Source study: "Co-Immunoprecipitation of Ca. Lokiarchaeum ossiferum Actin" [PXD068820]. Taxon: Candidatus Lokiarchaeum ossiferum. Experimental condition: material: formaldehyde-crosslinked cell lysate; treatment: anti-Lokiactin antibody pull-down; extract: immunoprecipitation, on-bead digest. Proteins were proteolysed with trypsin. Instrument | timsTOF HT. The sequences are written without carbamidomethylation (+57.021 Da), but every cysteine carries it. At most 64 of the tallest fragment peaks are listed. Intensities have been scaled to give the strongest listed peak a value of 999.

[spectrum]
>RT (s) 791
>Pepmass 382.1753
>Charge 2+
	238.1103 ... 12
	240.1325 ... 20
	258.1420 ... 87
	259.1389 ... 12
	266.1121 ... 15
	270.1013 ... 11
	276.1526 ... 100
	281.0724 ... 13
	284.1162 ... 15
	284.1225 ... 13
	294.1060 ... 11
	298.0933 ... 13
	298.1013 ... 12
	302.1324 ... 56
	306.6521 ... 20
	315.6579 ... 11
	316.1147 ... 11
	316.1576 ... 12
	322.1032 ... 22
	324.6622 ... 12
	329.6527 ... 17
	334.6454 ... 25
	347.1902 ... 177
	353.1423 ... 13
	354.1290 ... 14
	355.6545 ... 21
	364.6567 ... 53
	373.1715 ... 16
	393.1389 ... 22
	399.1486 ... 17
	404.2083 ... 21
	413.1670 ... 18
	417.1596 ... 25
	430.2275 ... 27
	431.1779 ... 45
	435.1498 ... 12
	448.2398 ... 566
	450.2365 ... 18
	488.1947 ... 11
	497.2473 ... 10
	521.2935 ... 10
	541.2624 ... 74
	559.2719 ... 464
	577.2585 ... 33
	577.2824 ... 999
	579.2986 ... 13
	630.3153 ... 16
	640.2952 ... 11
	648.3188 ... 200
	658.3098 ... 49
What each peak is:
  258.1420 y2-H2O
  276.1526 y2
  284.1225 internal AET-H2O
  298.1013 b3-H2O
  302.1324 internal AET
  315.6579 y6-H2O^2
  316.1147 b3
  324.6622 y6^2
  347.1902 y3
  373.1715 parent-H2O^2
  399.1486 b4-H2O
  417.1596 b4
  430.2275 y4-H2O
  431.1779 internal ETAE
  448.2398 y4
  488.1947 b5
  559.2719 y5-H2O
  577.2824 y5
  630.3153 y6-H2O
  648.3188 y6
Proposed sequence: DAETAEK
Confidence: 0.99
Not ruled out: nothing close
Modifications: none
Theoretical neutral mass: 762.3396 Da
Intensity explained: 82%
Backbone bonds with an ion: 5 of 6
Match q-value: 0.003
Taxon: Streptococcus sp.
Precursor neutral mass: 762.336 Da